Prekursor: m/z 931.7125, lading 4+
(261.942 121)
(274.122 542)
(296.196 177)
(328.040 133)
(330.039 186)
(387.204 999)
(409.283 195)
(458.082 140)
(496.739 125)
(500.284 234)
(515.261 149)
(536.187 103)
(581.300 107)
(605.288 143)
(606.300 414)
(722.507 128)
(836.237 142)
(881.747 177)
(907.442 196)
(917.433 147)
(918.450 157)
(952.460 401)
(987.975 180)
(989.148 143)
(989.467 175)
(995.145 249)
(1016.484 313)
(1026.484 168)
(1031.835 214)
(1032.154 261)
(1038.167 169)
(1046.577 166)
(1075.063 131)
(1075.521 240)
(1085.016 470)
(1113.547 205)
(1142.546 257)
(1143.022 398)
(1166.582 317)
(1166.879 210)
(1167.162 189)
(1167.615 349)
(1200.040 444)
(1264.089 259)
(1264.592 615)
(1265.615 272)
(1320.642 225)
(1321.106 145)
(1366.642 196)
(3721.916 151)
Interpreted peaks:
  274.122 internal LC[Carbamidomethyl]
  387.204 b3
  500.284 b4
  515.261 internal C[Carbamidomethyl]LLQ
  606.300 y5
  918.450 y24³⁺
  952.460 y16²⁺
  987.975 y17²⁺
  995.145 y26³⁺
  1016.484 y18²⁺
  1075.521 y28³⁺
  1085.016 y19²⁺
  1142.546 y20²⁺
  1166.582 y30³⁺
  1200.040 y21²⁺
  1264.089 y22²⁺
  1264.592 y22²⁺ M+1
  1320.642 y23²⁺
Proposed peptides:
1) ILC[Carbamidomethyl]LLQETLLKDDHGAAWVQGIEENRDGLC[Carbamidomethyl]TR (fairly confident, 90%)
Modifications: carbamidomethylation on C3 and carbamidomethylation on C30 | Chemical formula: C159H259N47O52S2 | Share of listed intensity explained: 53% | Taxon: Nitrospira moscoviensis | Neutral mass: 3722.821 Da | Residues the ladder does not order: L5-Q6, E7-T8, A17-D27, G28-R32

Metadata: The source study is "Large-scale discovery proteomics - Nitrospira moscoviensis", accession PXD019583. Source species: Nitrospira moscoviensis. Proteolysis: trypsin. Note that the instrument was Q Exactive.